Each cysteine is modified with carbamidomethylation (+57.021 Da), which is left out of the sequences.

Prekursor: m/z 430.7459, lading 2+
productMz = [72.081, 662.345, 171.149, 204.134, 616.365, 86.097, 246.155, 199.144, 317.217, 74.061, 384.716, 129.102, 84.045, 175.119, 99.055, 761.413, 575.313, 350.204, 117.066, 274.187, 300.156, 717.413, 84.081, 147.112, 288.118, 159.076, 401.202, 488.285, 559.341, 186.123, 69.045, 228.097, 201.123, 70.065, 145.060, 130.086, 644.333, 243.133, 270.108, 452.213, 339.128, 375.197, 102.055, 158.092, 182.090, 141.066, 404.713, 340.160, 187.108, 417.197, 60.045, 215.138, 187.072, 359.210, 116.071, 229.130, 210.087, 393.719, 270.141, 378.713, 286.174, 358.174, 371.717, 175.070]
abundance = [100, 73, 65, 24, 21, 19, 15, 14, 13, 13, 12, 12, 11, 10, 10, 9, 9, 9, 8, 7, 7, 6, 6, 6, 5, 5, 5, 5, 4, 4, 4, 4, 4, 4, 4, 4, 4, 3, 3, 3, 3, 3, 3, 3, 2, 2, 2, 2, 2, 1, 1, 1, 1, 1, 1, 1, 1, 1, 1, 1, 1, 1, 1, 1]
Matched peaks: 175.119: y1, 246.155: y2, 375.197: y3, 488.285: y4, 575.313: y5, 662.345: y6, 761.413: y7, 199.144: b2, 286.174: b3, 158.092: y1-NH3, 229.130: y2-NH3, 358.174: y3-NH3, 644.333: y6-H2O, 171.149: a2, 175.070: internal-SS, 187.108: internal-VS, 201.123: internal-SL, 215.138: internal-LE-CO, 243.133: internal-LE, 401.202: internal-SLEA, 417.197: internal-SSLE, 60.045: imm S, 72.081: imm V, 84.045: imm E-H2O, 86.097: imm L/I, 102.055: imm E
Matches:
#1 VVSSLEAR (almost certain)
Formula: C36H65N11O13
Cleavages seen: 7 of 7
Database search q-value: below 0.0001
Protein: Large ribosomal subunit protein uL13 (RpL13A, Q3HNK3)
Taxon: Mytilus edulis
Order taken from the database: none

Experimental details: Source organism: Mytilus edulis. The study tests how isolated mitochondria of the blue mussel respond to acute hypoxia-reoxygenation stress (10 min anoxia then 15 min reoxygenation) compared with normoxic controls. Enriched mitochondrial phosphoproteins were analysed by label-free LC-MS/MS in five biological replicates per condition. Conditions of this sample: material: digestive gland mitochondria; extract: phosphoprotein enrichment; treatment: normoxic control. Proteins were subjected to digestion with trypsin. The instrument was Q Exactive.